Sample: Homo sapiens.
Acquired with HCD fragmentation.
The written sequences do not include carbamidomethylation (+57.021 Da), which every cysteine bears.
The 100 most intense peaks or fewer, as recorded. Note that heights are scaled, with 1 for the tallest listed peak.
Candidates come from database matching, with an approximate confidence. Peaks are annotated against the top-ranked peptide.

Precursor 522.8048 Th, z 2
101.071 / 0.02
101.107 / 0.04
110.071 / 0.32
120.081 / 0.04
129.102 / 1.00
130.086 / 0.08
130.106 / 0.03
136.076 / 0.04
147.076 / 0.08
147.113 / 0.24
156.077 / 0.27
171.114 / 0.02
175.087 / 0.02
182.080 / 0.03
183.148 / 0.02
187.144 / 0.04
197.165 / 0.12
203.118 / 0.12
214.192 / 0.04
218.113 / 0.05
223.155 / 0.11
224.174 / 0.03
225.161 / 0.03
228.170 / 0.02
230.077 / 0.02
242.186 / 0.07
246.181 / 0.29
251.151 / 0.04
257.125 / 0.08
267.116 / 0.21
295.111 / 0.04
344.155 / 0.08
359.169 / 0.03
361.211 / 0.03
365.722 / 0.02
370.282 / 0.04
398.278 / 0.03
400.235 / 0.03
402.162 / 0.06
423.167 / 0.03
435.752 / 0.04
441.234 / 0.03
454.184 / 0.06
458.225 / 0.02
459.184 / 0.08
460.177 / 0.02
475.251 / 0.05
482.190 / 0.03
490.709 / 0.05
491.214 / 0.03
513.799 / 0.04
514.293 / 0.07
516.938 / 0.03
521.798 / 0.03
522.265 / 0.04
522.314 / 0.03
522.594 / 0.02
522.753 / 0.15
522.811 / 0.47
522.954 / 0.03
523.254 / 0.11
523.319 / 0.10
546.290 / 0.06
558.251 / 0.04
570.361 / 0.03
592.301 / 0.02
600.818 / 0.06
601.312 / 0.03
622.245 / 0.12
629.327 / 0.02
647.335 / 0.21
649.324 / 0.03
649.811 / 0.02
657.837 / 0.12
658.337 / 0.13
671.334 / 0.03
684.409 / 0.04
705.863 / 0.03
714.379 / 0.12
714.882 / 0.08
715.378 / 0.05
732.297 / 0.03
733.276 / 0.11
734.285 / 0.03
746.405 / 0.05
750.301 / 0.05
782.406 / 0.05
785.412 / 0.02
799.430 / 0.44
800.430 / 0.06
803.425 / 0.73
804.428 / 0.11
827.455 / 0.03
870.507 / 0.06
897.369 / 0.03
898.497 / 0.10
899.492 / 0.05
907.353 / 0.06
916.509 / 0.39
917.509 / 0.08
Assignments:
y_1 +K 147.113
y_2 +V 246.181
y_3 +D 361.211
y_4 +N 475.251
y_5 +A 546.290
y_6 +T 647.335
y_7 +V 746.405
y_8 +G 803.425
y_9 +L 916.509
b_2 +KL 242.186
b_4 +GV 398.278
b_6 +TA 570.361
b_7 +N 684.409
b_8 +D 799.430
b_9 +V 898.497
y_1-H2O 129.102
y_1-NH3 130.086
y_2-H2O 228.170
y_4-NH3 458.225
y_6-H2O 629.327
y_8-H2O 785.412
b_2-H2O 224.174
b_2-NH3 225.161
b_8-NH3 782.406
a_1 101.107
a_2 214.192
a_4 370.282
a_9 870.507
p-H2O^2 513.799
p-NH3^2 514.293
LG internal 171.114
ND internal 230.077
TAND internal 402.162
y_1-H2O 13C 130.106
b_8 13C 800.430
y_8 13C 804.428
b_9 13C 899.492
y_9 13C 917.509
Peptide: KLGVTANDVK
Est. probability: 99%
Not ruled out: none close
Elemental formula: C45H81N13O15
Calculated monoisotopic mass: 1043.5975 Da
Precursor mass error: -2.4 ppm
From protein: Malate dehydrogenase, cytoplasmic (MDH1, P40925)
Location: 170-179
Taxon: Homo sapiens
Order taken from the database: none